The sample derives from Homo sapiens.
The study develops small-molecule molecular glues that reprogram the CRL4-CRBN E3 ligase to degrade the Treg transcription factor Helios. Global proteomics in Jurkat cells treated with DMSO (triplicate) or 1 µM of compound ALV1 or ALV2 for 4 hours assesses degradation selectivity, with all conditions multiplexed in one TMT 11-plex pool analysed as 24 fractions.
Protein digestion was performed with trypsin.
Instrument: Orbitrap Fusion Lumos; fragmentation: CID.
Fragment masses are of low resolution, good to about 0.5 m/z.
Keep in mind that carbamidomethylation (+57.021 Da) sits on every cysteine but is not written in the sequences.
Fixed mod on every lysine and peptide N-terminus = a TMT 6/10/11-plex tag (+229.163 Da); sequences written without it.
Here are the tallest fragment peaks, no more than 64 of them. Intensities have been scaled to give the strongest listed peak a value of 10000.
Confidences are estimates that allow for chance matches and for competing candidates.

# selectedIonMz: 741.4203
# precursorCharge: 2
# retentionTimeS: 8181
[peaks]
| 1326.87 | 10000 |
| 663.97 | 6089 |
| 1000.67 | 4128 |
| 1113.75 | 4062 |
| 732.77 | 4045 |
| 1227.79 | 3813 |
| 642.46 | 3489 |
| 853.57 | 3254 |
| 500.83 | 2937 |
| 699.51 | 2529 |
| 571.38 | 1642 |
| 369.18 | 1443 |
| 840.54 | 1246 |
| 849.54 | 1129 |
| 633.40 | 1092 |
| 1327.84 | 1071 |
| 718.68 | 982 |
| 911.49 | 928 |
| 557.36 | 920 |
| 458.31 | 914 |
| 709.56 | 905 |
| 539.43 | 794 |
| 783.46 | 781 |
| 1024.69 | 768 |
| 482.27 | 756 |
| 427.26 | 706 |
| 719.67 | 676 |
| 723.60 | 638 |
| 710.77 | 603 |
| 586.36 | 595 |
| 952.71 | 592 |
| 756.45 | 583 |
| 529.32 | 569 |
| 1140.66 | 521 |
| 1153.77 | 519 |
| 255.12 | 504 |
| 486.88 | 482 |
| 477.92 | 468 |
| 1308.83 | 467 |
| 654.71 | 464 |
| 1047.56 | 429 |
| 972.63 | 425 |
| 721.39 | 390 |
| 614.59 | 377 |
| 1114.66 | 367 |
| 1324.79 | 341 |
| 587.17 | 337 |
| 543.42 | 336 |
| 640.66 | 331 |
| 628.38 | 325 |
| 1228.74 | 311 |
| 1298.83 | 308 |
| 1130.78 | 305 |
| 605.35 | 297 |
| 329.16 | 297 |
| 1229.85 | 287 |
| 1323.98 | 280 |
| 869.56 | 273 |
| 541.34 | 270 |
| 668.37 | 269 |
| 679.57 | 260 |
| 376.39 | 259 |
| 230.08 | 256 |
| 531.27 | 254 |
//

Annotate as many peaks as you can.
y2: 255.12
y3: 369.18
y4: 482.27
y7: 783.46
y8: 840.54
y9: 911.49
y10: 1024.69
y11: 1153.77
b1: 329.16
b2: 458.31
b3: 571.38
b4: 642.46
b5: 699.51
b7: 853.57
b8: 1000.67
b9: 1113.75
b10: 1227.79
b11: 1326.87
y6-H2O: 668.37
b11-H2O: 1308.83
a3: 543.42
a8: 972.63
a11: 1298.83
p-H2O²⁺: 732.77
b9 13C: 1114.66
b10 13C: 1228.74
b11 13C: 1327.84

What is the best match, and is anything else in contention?
1) VEIAGPGFINVH (firm)